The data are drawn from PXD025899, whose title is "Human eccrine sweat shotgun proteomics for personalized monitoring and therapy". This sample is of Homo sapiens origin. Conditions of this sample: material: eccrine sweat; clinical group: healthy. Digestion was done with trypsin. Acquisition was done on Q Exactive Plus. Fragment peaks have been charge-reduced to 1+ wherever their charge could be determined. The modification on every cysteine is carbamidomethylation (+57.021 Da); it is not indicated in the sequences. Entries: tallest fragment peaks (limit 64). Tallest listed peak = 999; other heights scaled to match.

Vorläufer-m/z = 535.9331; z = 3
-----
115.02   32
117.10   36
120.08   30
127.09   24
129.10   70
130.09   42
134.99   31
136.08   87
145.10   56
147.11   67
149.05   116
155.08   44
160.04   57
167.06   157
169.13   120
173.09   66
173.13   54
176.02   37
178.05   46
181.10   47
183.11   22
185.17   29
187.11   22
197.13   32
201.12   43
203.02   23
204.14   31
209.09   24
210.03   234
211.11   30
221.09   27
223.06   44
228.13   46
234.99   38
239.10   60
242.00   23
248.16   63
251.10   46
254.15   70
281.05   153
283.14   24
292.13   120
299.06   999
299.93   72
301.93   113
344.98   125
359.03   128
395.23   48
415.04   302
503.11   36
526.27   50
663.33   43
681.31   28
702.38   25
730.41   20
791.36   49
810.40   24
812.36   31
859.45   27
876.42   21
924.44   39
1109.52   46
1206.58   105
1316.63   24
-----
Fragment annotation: y1 at 147.11 | y2 at 248.16 | y3 at 395.23 | y4 at 526.27 | y5 at 663.33 | y6 at 810.40 | y7 at 924.44 | y9 at 1109.52 | y10 at 1206.58 | b2 at 173.09 | y1-H2O at 129.10 | y1-NH3 at 130.09 | y11-H2O at 1316.63 | b2-H2O at 155.08 | b3-H2O at 254.15 | a2 at 145.10 | immonium F at 120.08
Top hit: ATVQPGQNFHMFTK [0.99]
Elemental formula: C72H108N20O20S
Precursor error: +0.3 ppm
Explained intensity: 19%
Backbone bonds with an ion: 10 of 13
Protein: Proteasome subunit alpha type-5 (PSMA5, P28066)
Location: 218-231
Peptide ends: one end was not made by the enzyme